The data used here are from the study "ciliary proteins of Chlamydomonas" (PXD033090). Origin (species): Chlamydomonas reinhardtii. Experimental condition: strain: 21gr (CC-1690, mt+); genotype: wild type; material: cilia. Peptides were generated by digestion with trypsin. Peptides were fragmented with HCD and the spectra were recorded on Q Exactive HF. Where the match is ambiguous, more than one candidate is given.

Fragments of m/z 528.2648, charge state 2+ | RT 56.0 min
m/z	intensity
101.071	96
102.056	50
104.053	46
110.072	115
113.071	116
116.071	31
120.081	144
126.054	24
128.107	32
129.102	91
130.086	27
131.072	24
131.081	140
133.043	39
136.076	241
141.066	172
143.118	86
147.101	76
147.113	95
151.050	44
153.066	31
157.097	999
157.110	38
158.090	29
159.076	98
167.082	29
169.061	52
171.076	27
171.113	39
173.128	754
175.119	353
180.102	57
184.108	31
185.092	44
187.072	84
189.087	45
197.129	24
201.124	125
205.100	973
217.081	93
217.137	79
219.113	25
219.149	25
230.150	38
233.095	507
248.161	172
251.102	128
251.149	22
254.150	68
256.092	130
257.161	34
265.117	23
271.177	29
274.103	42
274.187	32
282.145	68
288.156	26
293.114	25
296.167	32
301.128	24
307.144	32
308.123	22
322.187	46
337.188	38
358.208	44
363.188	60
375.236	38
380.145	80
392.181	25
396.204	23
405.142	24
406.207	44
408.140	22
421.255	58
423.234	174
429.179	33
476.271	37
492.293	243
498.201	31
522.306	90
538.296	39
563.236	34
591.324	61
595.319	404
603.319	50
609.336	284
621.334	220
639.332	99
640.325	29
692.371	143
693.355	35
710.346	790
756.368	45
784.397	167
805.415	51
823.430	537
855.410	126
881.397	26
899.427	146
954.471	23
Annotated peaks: 102.056 immonium E, 129.102 y1-H2O, 130.086 y1-NH3, 136.076 immonium Y, 147.113 y1, 173.128 a2, 201.124 b2, 230.150 y2-H2O, 248.161 y2, 288.156 b3, 363.188 y3, 476.271 y4, 639.332 y5, 855.410 y7
Top candidate: SLSEYLDTK (fairly confident, 90%)
Monoisotopic mass: 1054.5183 Da
Order not shown by the fragments: S1-L2
Another precursor seems to contribute: EGLM[Oxidation]SVTFR, 2+, precursor 528.26. Ions: 175.119 y1, 187.072 b2, 322.187 y2, 423.234 y3, 522.306 y4, 609.336 y5, 756.368 y6